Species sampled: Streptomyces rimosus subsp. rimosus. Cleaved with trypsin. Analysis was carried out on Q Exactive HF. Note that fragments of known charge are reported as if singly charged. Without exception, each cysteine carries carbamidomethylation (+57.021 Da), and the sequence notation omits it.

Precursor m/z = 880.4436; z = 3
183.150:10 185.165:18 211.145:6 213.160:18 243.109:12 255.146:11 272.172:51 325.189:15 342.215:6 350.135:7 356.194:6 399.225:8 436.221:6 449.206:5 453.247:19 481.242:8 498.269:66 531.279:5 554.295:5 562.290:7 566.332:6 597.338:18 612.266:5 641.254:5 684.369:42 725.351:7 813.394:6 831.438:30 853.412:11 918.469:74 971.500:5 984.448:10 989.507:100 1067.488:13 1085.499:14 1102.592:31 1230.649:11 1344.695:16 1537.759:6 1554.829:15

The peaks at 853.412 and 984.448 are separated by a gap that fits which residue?
Spacing 131.036 -> methionine (M), residue mass 131.040.

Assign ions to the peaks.
  183.150 int PI-CO
  185.165 a2
  211.145 int PI
  213.160 b2
  243.109 int NQ
  255.146 y2-NH3
  272.172 y2
  325.189 int PIN
  350.135 int ADY
  356.194 int INQ
  399.225 b4
  449.206 int VADY
  453.247 int PINQ
  481.242 y4-NH3
  498.269 y4
  562.290 b5
  566.332 int PINQL
  597.338 y5
  684.369 y6
  725.351 b6
  831.438 y7
  853.412 b8
  918.469 y8
  971.500 y9-H2O
  984.448 b9
  989.507 y9
  1067.488 b10-H2O
  1085.499 b10
  1102.592 y10
  1230.649 y11
  1344.695 y12
  1554.829 y14

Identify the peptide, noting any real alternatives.
IVADYYGAMTPINQLASFSVPEPR
Reliability: confident, 99%